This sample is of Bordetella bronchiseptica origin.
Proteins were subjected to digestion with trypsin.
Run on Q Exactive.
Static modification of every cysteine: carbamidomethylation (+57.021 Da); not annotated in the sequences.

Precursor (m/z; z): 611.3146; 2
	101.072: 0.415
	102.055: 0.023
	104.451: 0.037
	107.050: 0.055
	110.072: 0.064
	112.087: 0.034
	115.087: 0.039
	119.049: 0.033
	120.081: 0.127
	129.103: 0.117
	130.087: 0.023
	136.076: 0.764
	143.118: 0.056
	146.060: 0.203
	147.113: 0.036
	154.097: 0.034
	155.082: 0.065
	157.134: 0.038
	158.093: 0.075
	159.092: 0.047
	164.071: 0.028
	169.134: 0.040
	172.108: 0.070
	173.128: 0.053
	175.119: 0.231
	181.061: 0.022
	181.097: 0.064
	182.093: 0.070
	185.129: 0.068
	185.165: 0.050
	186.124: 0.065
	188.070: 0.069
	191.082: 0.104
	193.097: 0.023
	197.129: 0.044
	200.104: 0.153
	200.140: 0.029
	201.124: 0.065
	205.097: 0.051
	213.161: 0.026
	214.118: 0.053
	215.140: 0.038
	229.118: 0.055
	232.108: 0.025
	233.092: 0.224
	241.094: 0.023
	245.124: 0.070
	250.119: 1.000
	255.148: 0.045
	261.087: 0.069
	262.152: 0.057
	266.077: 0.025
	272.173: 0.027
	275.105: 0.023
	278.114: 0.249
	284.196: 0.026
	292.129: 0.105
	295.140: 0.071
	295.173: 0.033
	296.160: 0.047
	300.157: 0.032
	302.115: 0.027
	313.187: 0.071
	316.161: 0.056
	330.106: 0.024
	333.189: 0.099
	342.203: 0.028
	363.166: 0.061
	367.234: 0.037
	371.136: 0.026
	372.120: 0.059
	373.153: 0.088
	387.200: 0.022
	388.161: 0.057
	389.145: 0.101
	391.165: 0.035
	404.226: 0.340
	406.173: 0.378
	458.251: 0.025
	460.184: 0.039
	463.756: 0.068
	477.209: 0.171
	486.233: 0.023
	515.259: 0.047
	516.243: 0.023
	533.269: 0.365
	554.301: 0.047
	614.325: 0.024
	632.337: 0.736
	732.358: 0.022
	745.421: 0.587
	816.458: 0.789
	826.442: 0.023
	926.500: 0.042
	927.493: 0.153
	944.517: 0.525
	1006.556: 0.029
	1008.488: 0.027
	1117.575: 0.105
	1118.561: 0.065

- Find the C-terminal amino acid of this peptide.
  Arginine [R].

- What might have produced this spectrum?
  - NYQAIVEAASR	99%

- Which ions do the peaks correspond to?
  immonium Q 101.072
immonium E 102.055
immonium R-NH3 112.087
immonium Y 136.076
internal AI-CO 157.134
y1-NH3 158.093
internal QA-CO 172.108
y1 175.119
internal AI 185.129
internal IV-CO 185.165
internal QA 200.104
internal VE-CO 201.124
internal IV 213.161
internal VE 229.118
y2-NH3 245.124
a2 250.119
b2-NH3 261.087
y2 262.152
b2 278.114
internal AIV 284.196
internal YQ 292.129
internal VEA 300.157
internal QAI 313.187
y3-NH3 316.161
y3 333.189
internal IVE 342.203
internal YQA 363.166
y4-NH3 387.200
b3-H2O 388.161
b3-NH3 389.145
y4 404.226
b3 406.173
b4-NH3 460.184
y9-H2O^2 463.756
b4 477.209
y5-H2O 515.259
y5-NH3 516.243
y5 533.269
y6-H2O 614.325
y6 632.337
y7 745.421
y8 816.458
y9-H2O 926.500
y9-NH3 927.493
y9 944.517

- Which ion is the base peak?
  The peak at m/z 250.119 is assigned to a2, which represents the first 2 residues (NY), charge 1+, minus CO.

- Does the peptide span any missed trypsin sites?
  Count: 0.

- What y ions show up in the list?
  y1, y2, y3, y4, y5, y6, y7, y8 and y9.